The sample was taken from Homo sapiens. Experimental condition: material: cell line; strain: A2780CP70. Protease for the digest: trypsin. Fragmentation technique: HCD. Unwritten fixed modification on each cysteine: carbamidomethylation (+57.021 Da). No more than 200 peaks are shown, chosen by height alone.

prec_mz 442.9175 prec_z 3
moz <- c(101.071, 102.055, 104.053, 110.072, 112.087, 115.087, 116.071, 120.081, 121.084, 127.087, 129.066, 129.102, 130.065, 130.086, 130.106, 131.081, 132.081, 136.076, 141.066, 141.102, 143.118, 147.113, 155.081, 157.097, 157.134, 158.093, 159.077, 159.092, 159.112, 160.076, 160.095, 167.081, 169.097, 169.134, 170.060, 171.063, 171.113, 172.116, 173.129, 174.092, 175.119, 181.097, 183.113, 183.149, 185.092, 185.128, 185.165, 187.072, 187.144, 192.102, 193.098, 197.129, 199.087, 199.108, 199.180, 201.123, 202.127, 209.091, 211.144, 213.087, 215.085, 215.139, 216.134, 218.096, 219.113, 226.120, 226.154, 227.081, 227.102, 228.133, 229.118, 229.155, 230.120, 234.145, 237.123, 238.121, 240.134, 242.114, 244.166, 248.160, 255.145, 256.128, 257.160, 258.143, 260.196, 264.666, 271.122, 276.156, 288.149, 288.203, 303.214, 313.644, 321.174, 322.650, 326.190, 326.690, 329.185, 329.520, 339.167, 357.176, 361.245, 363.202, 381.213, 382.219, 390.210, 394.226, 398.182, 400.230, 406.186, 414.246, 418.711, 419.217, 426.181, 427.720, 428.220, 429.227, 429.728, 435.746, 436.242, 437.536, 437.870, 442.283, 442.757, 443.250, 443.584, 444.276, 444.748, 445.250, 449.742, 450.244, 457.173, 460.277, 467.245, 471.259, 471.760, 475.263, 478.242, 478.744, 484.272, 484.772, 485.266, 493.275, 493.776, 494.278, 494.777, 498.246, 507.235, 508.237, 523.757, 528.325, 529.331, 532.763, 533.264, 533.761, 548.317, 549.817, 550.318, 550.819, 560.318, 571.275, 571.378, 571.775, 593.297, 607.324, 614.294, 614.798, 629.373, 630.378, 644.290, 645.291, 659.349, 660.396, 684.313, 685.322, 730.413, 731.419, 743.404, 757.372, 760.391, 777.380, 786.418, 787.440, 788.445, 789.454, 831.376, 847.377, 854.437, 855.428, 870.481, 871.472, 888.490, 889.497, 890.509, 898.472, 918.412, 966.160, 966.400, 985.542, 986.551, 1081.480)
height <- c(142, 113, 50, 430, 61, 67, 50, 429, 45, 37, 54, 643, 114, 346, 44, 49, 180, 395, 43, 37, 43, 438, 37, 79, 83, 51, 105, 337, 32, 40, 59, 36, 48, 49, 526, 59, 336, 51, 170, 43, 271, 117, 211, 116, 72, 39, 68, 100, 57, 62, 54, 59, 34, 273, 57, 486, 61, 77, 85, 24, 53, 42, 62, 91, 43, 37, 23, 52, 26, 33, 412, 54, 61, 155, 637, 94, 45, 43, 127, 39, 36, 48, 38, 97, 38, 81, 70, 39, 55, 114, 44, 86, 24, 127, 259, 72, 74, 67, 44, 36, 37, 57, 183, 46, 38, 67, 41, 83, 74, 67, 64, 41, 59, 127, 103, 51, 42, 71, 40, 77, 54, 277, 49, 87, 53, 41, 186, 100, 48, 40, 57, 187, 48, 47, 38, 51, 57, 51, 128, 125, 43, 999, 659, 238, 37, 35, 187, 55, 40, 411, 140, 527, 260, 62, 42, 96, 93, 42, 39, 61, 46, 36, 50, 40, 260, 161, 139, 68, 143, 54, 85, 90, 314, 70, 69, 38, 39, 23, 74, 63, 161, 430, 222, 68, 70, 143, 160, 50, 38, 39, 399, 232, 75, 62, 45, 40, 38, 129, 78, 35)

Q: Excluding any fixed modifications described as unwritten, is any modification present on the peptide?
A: Negative.

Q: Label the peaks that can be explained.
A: 147.113 y1 | 303.214 y2 | 528.325 y4 | 264.666 y4^2 | 629.373 y5 | 730.413 y6 | 787.440 y7 | 394.226 y7^2 | 888.490 y8 | 444.748 y8^2 | 985.542 y9 | 493.275 y9^2 | 329.185 y9^3 | 549.817 y10^2 | 607.324 y11^2 | 229.118 b2 | 129.102 y1-18 | 130.086 y1-17 | 414.246 y3-17 | 870.481 y8-18 | 435.746 y8-18^2 | 484.272 y9-18^2 | 201.123 a2 | 256.128 int(PTG) | 357.176 int(PTGT) | 382.219 int(PQR) | 101.071 imm(Q) | 112.087 imm(R-17) | 130.106 y1-18 M+1 | 202.127 a2 M+1 | 230.120 b2 M+1 | 329.520 y9^3 M+1 | 445.250 y8^2 M+1 | 484.772 y9-18^2 M+1 | 493.776 y9^2 M+1 | 494.278 y9^2 M+2 | 494.777 y9^2 M+3 | 529.331 y4 M+1 | 550.318 y10^2 M+1 | 550.819 y10^2 M+2 | 630.378 y5 M+1 | 731.419 y6 M+1 | 788.445 y7 M+1 | 789.454 y7 M+2 | 889.497 y8 M+1 | 986.551 y9 M+1

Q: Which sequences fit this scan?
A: LDIPTGTTPQRK
ID confidence: 0.99